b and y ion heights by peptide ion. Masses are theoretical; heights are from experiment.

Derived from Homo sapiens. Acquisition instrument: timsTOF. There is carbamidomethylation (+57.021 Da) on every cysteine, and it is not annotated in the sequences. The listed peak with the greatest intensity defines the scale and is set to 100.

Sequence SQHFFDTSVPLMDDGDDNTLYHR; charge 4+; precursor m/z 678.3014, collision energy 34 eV
475.241 64 y3
500.225 28 b4
762.321 68 b6
803.416 8 y6
831.365 100 y14(2+)
918.443 47 y7
950.400 53 b8

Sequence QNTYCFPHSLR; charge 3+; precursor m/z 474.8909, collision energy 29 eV
305.177 29 y5(2+)
375.235 9 y3
378.711 16 y6(2+)
458.727 29 y7(2+)
512.294 21 y4
540.258 22 y8(2+)
590.782 18 y9(2+)
609.347 100 y5
756.415 17 y6
916.446 17 y7
1079.509 20 y8

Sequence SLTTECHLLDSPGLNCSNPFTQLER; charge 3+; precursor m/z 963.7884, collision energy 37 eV
304.162 40 y2
417.246 54 y3
445.740 20 y7(2+)
545.304 92 y4
629.293 54 b11(2+)
646.352 68 y5
683.314 65 y11(2+)
706.330 46 b13(2+)
739.856 100 y12(2+)
762.872 47 b14(2+)
793.420 53 y6
816.894 37 y14(2+)
819.893 86 b15(2+)
860.410 65 y15(2+)
890.473 35 y7
942.435 24 b8
943.425 65 b17(2+)
974.465 72 y17(2+)
1000.446 49 b18(2+)
1004.516 60 y8
1055.519 21 b9
1091.548 47 y9
1244.073 49 y21(2+)
1257.578 54 b11
1365.622 49 y11
1411.652 21 b13

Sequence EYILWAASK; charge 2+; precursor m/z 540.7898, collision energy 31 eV
293.113 63 b2
376.219 67 y4
562.298 100 y5
675.382 59 y6
788.466 44 y7

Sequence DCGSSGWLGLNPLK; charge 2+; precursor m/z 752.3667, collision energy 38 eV
276.065 80 b2
333.086 92 b3
357.250 8 y3
471.293 27 y4
507.150 79 b5
641.398 33 y6
750.251 35 b7
754.482 100 y7
997.583 27 y9
1084.615 23 y10
1171.647 32 y11